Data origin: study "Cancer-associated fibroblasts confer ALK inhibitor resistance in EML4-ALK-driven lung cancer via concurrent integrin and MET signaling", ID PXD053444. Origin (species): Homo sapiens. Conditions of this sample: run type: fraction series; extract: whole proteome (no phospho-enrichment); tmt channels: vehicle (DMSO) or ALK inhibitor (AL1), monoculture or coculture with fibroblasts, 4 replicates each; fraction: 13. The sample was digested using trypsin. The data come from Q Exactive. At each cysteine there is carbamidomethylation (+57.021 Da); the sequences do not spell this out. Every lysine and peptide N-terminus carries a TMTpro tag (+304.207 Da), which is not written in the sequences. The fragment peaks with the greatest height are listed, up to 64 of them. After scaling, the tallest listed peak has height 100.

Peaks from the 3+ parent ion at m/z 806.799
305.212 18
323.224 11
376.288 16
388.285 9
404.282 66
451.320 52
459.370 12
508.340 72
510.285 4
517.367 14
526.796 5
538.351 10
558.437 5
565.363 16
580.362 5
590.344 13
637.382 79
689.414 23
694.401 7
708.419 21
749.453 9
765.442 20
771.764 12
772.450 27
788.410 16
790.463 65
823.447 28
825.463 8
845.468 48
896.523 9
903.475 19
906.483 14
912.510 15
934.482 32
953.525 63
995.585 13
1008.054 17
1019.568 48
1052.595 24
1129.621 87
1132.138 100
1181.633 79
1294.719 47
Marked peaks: 404.282 b1, 451.320 y1, 765.442 y4, 305.212 whole tag, 1008.054 y14^2, 376.288 a1, 565.363 y2, 912.510 y5, 517.367 b2, 995.585 b6, 896.523 b5, 749.453 b4, 694.401 y3
Candidate: VITMFVQRQVFAENK (confident)
Mods: only the fixed ones; Elemental formula: C98[13C]14H182N24[15N]4O28S; Share of listed intensity explained: 22%; Bonds covered: 10 of 14; Source protein: X-ray repair cross-complementing protein 5 (XRCC5, P13010); Protein's organism: Homo sapiens; Measured neutral mass: 2417.375 Da